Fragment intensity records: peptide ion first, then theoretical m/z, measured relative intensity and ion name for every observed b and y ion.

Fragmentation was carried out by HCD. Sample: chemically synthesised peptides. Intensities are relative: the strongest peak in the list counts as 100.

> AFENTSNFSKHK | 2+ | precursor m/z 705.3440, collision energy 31
- (147.113 | 22) <y1>
- (219.113 | 100) <b2>
- (284.172 | 57) <y2>
- (348.155 | 22) <b3>
- (412.267 | 11) <y3>
- (462.198 | 5) <b4>
- (474.749 | 5) <y8++>
- (499.299 | 22) <y4>
- (531.770 | 27) <y9++>
- (563.246 | 11) <b5>
- (596.291 | 59) <y10++>
- (632.291 | 5) <b11++>
- (646.367 | 16) <y5>
- (669.826 | 35) <y11++>
- (760.410 | 22) <y6>
- (847.442 | 57) <y7>
- (911.389 | 5) <b8>
- (948.490 | 43) <y8>
- (1062.533 | 54) <y9>
- (1191.575 | 49) <y10>

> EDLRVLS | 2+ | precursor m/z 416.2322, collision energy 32
- (106.050 | 100) <y1>
- (219.134 | 20) <y2>
- (245.077 | 10) <b2>
- (257.635 | 3) <b4++>
- (474.303 | 33) <y4>
- (514.262 | 40) <b4>
- (587.388 | 57) <y5>
- (613.330 | 37) <b5>
- (702.414 | 37) <y6>
- (726.414 | 17) <b6>

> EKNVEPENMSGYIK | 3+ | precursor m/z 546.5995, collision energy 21
- (147.113 | 5) <y1>
- (260.197 | 3) <y2>
- (284.160 | 1) <y5++>
- (300.653 | 5) <b5++>
- (349.681 | 6) <y6++>
- (406.702 | 10) <y7++>
- (413.701 | 8) <b7++>
- (470.722 | 9) <b8++>
- (471.256 | 4) <b4>
- (480.282 | 13) <y4>
- (519.750 | 100) <y9++>
- (536.242 | 5) <b9++>
- (567.314 | 51) <y5>
- (579.758 | 1) <b10++>
- (584.271 | 4) <y10++>
- (600.299 | 31) <b5>
- (698.354 | 22) <y6>
- (746.343 | 2) <b13++>
- (812.397 | 46) <y7>
- (826.394 | 8) <b7>
- (940.437 | 8) <b8>
- (941.440 | 8) <y8>
- (1038.492 | 18) <y9>

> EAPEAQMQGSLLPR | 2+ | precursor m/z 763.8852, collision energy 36
- (175.119 | 27) <y1>
- (201.087 | 8) <b2>
- (272.172 | 70) <y2>
- (298.140 | 66) <b3>
- (385.256 | 23) <y3>
- (427.182 | 4) <b4>
- (498.340 | 10) <y4>
- (585.372 | 11) <y5>
- (642.393 | 67) <y6>
- (663.845 | 13) <y12++>
- (770.452 | 68) <y7>
- (901.492 | 100) <y8>
- (1029.551 | 68) <y9>
- (1100.588 | 82) <y10>
- (1229.631 | 25) <y11>
- (1326.683 | 19) <y12>

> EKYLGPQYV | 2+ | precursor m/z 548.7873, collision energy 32
- (118.086 | 58) <y1>
- (258.145 | 23) <b2>
- (281.150 | 100) <y2>
- (409.208 | 5) <y3>
- (421.208 | 38) <b3>
- (506.261 | 17) <y4>
- (534.292 | 34) <b4>
- (563.282 | 20) <y5>
- (591.314 | 21) <b5>
- (688.366 | 9) <b6>
- (816.425 | 58) <b7>
- (839.430 | 5) <y7>
- (979.488 | 11) <b8>

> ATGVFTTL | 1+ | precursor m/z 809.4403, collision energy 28
- (233.150 | 30) <y2>
- (329.182 | 67) <b4>
- (334.197 | 16) <y3>
- (476.250 | 98) <b5>
- (481.266 | 93) <y4>
- (577.298 | 100) <b6>
- (637.356 | 21) <y6>
- (678.346 | 67) <b7>